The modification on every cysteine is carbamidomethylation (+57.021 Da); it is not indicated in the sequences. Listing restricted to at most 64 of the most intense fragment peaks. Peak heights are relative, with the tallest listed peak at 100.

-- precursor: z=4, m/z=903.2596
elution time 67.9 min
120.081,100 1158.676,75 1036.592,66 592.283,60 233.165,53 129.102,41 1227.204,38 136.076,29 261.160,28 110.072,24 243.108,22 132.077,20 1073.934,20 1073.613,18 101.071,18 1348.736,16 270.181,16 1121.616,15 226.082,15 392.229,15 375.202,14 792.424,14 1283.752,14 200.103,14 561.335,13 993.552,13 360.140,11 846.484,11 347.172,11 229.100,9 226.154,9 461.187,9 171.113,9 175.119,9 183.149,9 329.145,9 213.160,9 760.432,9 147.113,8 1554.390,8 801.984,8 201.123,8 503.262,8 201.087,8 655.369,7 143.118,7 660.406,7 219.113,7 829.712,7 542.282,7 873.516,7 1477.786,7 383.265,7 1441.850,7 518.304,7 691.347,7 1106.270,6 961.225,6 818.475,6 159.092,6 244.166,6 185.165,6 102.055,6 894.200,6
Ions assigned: 175.119 = y1 +R; 518.304 = y4 +KNT; 760.432 = y6 +LE; 873.516 = y7 +I; 801.984 = y13²⁺; 1158.676 = y19²⁺; 1227.204 = y20²⁺ +H; 818.475 = y20³⁺; 1283.752 = y21²⁺ +L; 961.225 = y24³⁺ +TTL; 1554.390 = y26²⁺ +PE; 1036.592 = y26³⁺; 261.160 = b2 +FL; 375.202 = b3 +N; 503.262 = b4 +Q; 233.165 = a2; 243.108 = internal-NQ; 542.282 = internal-PETTL; 655.369 = internal-PETTLL; 101.071 = immonium Q; 102.055 = immonium E; 110.072 = immonium H; 120.081 = immonium F
Match: FLNQPETTLLHPIIQFDRSFLLLILEKNTR
Estimated confidence: very likely
Alternative assignments: none in contention
Modified residues: none; Chemical formula: C168H269N43O45; Monoisotopic mass: 3609.0083 Da; Error: +0.3 ppm; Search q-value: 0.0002; Measured neutral mass: 3609.009 Da

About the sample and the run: The digest was prepared with trypsin. Note that the instrument was Q Exactive HF-X.